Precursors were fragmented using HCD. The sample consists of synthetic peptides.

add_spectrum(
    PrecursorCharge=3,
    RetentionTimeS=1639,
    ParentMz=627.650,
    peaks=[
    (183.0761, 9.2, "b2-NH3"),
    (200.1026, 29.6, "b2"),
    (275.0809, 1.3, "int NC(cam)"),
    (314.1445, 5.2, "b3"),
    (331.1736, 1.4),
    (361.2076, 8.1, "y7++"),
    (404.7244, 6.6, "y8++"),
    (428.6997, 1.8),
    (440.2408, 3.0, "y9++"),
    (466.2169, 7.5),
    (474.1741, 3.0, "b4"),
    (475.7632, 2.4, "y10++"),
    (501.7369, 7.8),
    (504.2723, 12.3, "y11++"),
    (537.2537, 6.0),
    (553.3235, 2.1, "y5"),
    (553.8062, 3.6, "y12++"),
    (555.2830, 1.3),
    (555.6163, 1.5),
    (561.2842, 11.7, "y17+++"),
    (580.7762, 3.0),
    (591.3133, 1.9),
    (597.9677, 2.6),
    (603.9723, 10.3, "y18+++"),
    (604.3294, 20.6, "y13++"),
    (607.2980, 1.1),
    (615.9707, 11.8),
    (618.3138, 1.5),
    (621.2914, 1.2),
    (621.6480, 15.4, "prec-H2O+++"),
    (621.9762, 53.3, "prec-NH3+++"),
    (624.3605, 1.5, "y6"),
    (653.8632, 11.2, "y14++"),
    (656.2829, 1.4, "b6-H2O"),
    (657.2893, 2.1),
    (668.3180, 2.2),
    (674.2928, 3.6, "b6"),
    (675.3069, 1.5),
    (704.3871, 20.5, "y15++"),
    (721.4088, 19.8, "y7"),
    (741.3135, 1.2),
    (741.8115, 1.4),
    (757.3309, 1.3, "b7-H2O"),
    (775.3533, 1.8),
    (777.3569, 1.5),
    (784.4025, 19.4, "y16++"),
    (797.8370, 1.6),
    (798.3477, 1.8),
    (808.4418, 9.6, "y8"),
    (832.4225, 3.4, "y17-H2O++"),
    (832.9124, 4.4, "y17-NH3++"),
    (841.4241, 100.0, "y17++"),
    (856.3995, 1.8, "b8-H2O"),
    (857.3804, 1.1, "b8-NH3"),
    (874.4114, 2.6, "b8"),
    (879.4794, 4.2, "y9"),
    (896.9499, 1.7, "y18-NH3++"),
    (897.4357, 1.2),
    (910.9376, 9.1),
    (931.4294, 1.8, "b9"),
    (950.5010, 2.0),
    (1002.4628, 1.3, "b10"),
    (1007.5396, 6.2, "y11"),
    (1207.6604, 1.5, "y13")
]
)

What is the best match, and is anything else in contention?
AQNC(cam)TVTVGAASPAGHLAR
Chance of being right: 99%